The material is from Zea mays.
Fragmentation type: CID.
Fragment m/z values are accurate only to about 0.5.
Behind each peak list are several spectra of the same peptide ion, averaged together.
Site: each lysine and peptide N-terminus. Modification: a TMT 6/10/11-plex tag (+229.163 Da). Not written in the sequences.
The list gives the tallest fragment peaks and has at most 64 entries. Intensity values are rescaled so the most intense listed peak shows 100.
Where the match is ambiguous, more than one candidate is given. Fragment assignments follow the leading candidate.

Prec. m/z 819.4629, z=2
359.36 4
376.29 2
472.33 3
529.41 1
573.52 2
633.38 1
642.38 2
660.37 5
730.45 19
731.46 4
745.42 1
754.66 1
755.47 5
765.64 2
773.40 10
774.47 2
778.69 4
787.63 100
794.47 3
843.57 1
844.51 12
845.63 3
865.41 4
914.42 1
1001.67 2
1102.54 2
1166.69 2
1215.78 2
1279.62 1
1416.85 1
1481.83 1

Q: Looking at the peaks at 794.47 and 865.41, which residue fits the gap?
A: That is a gap of 70.94, so it matches alanine (A) (residue mass 71.04).

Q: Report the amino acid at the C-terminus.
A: K = lysine.

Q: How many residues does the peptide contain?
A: Number of residues: 11.

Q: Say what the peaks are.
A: 376.29 (y(1)); 794.47 (y(5)); 865.41 (y(6)); 1166.69 (y(9)); 472.33 (b(2)); 573.52 (b(3)); 660.37 (b(4)); 773.40 (b(5)); 844.51 (b(6)); 642.38 (b(4)-H2O); 755.47 (b(5)-H2O); 774.47 (b(5) M+1); 845.63 (b(6) M+1)

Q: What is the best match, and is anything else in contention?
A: EITSLAPSSM(+15.99)K
Match confidence: very high